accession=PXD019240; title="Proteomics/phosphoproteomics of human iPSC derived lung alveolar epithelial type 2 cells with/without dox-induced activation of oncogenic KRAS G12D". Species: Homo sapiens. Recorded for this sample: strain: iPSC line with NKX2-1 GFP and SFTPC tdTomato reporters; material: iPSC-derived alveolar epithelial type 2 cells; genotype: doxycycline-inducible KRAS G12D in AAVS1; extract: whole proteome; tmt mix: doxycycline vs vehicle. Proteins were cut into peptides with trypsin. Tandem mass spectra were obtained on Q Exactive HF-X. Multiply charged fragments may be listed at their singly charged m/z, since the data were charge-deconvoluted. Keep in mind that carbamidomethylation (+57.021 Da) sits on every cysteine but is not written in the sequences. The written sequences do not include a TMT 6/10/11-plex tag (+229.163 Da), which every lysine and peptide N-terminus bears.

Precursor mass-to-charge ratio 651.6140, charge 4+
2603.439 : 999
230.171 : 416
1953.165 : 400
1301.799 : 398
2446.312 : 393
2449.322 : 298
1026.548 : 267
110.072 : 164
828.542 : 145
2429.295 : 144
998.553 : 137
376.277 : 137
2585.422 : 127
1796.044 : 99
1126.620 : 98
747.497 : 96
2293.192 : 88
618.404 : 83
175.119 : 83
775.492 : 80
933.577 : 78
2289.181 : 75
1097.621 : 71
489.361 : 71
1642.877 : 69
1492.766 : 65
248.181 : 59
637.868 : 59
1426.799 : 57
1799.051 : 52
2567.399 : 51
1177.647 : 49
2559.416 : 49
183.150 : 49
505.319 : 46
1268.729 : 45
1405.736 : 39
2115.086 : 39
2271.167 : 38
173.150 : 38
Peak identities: 110.072: immonium H, 230.171: whole tag, 376.277: y1, 489.361: y2, 747.497: a3, 775.492: b3, 1177.647: b6, 1405.736: b9, 1426.799: y11, 1492.766: b10, 1642.877: y13, 2115.086: b15, 2603.439: prec
Putative IDs:
* KGMWSEGNGSHTIRDLK (confidence 90%)
Chemical formula: C105[13C]12H190N29[15N]3O32S | Theoretical neutral mass: 2602.4258 Da | Cleavages seen: 7 of 16 | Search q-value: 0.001 | Protein's organism: Homo sapiens | Precursor neutral mass: 2602.427 Da